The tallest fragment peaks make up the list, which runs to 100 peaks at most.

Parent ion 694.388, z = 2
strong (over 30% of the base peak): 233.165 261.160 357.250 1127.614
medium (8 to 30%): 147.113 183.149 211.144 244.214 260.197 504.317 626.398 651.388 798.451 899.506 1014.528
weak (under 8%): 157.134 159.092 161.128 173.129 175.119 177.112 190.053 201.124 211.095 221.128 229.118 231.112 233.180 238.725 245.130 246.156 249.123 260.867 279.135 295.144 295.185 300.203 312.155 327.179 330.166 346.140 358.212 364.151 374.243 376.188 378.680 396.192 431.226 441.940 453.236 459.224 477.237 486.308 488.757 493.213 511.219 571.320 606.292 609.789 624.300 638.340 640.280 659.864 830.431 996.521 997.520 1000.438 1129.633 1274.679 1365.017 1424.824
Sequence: LFLDTFFFPIK
ID confidence: almost certain, 99%
Runners-up: n/a
Elemental formula: C73H102N12O15
Source protein: Phosphatidylinositol 3-kinase, putative (EHI_013980, C4LXN9)
Residues: 172-182
Protein's organism: Entamoeba histolytica
Measured neutral mass: 1386.761 Da
Order not fixed by the main ion series: none
Fragment matches: 147.113 -> y1 +K, 260.197 -> y2 +I, 357.250 -> y3 +P, 504.317 -> y4 +F, 651.388 -> y5 +F, 798.451 -> y6 +F, 899.506 -> y7 +T, 1014.528 -> y8 +D, 1127.614 -> y9 +L, 1274.679 -> y10 +F, 261.160 -> b2 +LF, 374.243 -> b3 +L, 486.308 -> y4-H2O, 996.521 -> y8-H2O, 233.165 -> a2, 183.149 -> PI-CO internal, 201.124 -> LD-CO internal, 211.144 -> PI internal, 221.128 -> TF-CO internal, 229.118 -> LD internal, 231.112 -> TF-H2O internal, 245.130 -> FP internal, 249.123 -> TF internal, 295.144 -> FF internal, 312.155 -> LDT-H2O internal, 330.166 -> LDT internal, 346.140 -> DTF-H2O internal, 358.212 -> FPI internal, 364.151 -> DTF internal, 376.188 -> FLD internal, 396.192 -> TFF internal, 477.237 -> FLDT internal, 511.219 -> DTFF internal, 997.520 -> y8-H2O M+1

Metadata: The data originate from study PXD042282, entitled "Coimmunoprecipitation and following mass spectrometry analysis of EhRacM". This one is from Entamoeba histolytica HM-1:IMSS. Recorded for this sample: strain: HM-1:IMSS; material: trophozoites; genotype: empty vector (pEhEx-HA mock); treatment: DSP crosslinking; medium: BIS medium; extract: anti-HA co-immunoprecipitation eluate. The proteins had been digested by trypsin. MS/MS acquired on Orbitrap Fusion Lumos.